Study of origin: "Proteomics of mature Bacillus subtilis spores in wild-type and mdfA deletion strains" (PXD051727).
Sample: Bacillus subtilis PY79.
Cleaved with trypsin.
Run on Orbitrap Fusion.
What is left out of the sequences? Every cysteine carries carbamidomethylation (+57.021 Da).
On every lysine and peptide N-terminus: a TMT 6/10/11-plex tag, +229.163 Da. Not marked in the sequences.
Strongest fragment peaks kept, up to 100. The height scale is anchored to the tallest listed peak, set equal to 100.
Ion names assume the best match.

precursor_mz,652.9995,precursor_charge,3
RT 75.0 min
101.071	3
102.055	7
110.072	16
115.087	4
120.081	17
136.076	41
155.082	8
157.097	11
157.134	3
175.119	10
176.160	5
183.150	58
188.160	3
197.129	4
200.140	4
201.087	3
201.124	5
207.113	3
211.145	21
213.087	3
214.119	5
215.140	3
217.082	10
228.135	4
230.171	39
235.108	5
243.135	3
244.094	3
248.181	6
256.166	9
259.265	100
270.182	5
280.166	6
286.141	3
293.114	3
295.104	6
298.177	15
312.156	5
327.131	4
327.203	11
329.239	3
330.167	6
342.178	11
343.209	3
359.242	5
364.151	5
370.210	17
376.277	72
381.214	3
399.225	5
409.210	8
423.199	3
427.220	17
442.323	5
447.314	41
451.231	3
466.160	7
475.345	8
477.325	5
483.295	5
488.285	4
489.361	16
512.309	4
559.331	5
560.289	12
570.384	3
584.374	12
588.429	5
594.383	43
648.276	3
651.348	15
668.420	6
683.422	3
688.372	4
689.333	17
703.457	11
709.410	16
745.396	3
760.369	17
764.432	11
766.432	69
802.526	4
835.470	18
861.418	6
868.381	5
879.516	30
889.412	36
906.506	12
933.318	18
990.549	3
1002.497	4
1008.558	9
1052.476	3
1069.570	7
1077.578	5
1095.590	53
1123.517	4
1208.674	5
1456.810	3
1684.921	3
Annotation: 175.119 is y1 +R | 359.242 is y3 +AI | 488.285 is y4 +E | 651.348 is y5 +Y | 764.432 is y6 +L | 835.470 is y7 +A | 906.506 is y8 +A | 1069.570 is y9 +Y | 102.055 is immonium E | 136.076 is immonium Y | 230.171 is cleaved tag
What it could be:
1) TNNEAEYAALYEAIR | high
Chemical formula: C83[13C]4H134N21[15N]O29; Calculated mass: 1955.9792 Da; Precursor mass error: -1.3 ppm; Share of listed intensity explained: 14%; Bond coverage: 8 of 14; Protein match: Uncharacterized protein YpeP (ypeP, P54164); Taxon: Bacillus subtilis; Neutral mass: 1955.977 Da